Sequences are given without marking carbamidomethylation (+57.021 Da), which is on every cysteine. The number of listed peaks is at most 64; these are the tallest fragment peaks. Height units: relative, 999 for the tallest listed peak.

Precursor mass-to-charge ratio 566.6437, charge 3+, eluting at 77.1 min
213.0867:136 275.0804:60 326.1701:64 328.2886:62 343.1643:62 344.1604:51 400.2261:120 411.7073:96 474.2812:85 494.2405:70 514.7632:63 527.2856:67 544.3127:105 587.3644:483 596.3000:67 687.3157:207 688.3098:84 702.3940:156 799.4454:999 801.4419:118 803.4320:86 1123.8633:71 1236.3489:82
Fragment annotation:
- 474.28: y3 +WIR
- 587.36: y4 +L
- 702.39: y5 +D
- 799.45: y6 +P
- 400.23: y6 2+
- 527.29: b5
- 687.32: b6 +C
- 213.09: int(PD)
- 275.08: int(NC)
- 326.17: int(PDL)
Call: ALVENCLVPDLWIR (fairly confident)
Modifications: only the fixed ones
Elemental formula: C77H124N20O21S
Bonds covered: 6 of 13
From protein: Spliceosome associated factor 3, U4/U6 recycling protein (SART3, Q15020)

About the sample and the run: Source species: Homo sapiens. Sample details: strain: HEK293T; material: cells; genotype: wild type. The proteins underwent trypsin digestion. Setup: Q Exactive, HCD.